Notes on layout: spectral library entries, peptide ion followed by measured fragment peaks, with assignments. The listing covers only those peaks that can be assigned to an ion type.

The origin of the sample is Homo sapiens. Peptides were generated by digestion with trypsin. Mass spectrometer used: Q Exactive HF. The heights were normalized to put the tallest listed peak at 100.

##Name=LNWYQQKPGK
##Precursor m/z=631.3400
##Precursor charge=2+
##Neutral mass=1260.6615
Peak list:
101.071:10 <imm Q>
129.102:82 <y1-18>
130.086:41 <y1-17>
136.076:72 <imm Y>
147.113:53 <y1>
159.092:100 <imm W>
200.140:9 <a2>
204.134:10 <y2>
211.108:19 <b2-17>
228.134:64 <b2>
273.134:22 <int(NW-28)>
283.176:8 <y3-18>
292.129:11 <int(YQ)>
301.130:8 <int(NW)>
301.187:76 <y3>
414.212:23 <b3>
420.187:10 <int(YQQ)>
429.281:29 <y4>
464.189:7 <int(NWY)>
509.260:8 <y8-17^2+>
517.773:10 <y8^2+>
557.341:7 <y5>
574.795:8 <y9^2+>
668.374:10 <y6-17>
685.396:25 <y6>
848.466:47 <y7>
1034.538:26 <y8>
Match confidence: very high, 99%

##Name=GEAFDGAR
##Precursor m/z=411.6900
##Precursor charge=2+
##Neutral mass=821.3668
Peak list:
102.055:6 <imm E>
120.081:45 <imm F>
159.077:77 <a2>
175.119:34 <y1>
187.072:91 <b2>
258.109:10 <b3>
303.177:100 <y3>
418.205:58 <y4>
565.273:61 <y5>
636.310:97 <y6>
Match confidence: very high, 99%

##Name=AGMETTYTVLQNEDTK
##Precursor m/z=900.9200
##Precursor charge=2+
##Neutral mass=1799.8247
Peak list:
104.053:69 <imm M>
136.076:24 <imm Y>
363.189:27 <y3>
472.189:20 <b5-18>
606.271:35 <y5>
734.331:21 <y6>
847.414:100 <y7>
946.487:26 <y8>
1047.530:70 <y9>
1210.594:32 <y10>
1311.633:30 <y11>
Match confidence: very high, 99%

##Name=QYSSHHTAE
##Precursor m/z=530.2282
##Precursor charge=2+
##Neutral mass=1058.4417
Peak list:
101.072:16 <a1>
110.072:100 <imm H>
136.076:40 <imm Y>
148.061:68 <y1>
219.098:39 <y2>
264.135:70 <a2>
274.119:18 <b2-18>
275.103:34 <b2-17>
312.131:12 <int(SSH)>
361.151:13 <b3-18>
361.654:47 <b6-18^2+>
412.178:57 <b7-18^2+>
412.671:56 <b7-17^2+>
439.194:60 <y4-18>
449.189:16 <int(SSHH)>
457.204:50 <y4>
521.224:36 <p-18^2+>
521.718:50 <p-17^2+>
585.241:51 <b5-18>
594.263:13 <y5>
723.285:20 <b6-17>
750.318:21 <y7-18>
768.328:49 <y7>
Match confidence: very high, 99%

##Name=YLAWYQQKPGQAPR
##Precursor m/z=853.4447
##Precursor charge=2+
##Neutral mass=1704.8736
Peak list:
136.076:16 <imm Y>
159.092:16 <imm W>
249.160:37 <a2>
258.122:13 <int(AW)>
277.154:38 <b2>
283.141:9 <int(PGQ)>
348.191:14 <b3>
625.341:100 <y6>
715.364:10 <y12^2+>
753.436:29 <y7>
881.494:10 <y8>
1009.547:26 <y9>
1172.614:44 <y10>
1358.704:11 <y11>
1429.723:12 <y12>
Match confidence: very high, 99%